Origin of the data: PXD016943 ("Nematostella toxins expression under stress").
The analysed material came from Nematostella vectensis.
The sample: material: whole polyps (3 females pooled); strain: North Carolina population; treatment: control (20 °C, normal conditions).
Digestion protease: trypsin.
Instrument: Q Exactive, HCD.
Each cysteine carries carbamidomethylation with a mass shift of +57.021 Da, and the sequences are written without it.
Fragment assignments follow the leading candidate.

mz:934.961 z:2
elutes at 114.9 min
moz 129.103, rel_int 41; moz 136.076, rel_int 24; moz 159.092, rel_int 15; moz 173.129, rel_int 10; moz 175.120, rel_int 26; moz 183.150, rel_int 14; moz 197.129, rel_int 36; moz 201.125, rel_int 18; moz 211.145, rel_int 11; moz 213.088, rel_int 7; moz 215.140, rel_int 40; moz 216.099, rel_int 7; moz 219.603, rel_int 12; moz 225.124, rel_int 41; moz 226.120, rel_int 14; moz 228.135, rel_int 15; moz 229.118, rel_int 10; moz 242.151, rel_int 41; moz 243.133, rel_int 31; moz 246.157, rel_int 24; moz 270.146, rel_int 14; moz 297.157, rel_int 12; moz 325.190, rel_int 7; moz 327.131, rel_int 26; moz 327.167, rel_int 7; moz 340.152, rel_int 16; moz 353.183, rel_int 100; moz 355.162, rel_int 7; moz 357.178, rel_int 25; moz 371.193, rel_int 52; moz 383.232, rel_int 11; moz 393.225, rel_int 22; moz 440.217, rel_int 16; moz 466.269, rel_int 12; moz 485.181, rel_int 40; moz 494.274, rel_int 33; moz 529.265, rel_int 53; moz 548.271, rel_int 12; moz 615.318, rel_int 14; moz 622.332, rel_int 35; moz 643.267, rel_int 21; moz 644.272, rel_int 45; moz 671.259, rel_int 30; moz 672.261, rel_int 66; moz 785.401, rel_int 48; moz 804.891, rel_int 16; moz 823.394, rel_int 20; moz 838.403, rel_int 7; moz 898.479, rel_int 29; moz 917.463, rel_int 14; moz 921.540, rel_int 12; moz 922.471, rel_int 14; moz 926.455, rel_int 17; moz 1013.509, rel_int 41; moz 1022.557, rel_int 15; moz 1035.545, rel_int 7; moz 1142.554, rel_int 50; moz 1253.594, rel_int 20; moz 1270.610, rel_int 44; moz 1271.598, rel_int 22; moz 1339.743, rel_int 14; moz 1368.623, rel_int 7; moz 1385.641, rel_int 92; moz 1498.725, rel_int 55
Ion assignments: imm. Y 136.076, y1 175.120, int LD-CO 201.125, a2 215.140, b2-H2O 225.124, int LD 229.118, int LQ 242.151, b2 243.133, y2 246.157, b3-H2O 353.183, int QLD 357.178, b3 371.193, y3 393.225, b4-H2O 466.269, y4 494.274, y5 622.332, y6 785.401, y13-H2O(2+) 804.891, b7-H2O 838.403, y7 898.479, y8 1013.509, y9 1142.554, y10-NH3 1253.594, y10 1270.610, y11-NH3 1368.623, y11 1385.641, y12 1498.725
Best hit: ELQLDQEDLYQTFAR
How sure: confident, 99%
Could also be: n/a
Modified residues: none
Formula: C82H125N21O29
Cleavages seen: 13 of 14
Observed mass: 1867.907 Da
Peptide ends: one end was not made by the enzyme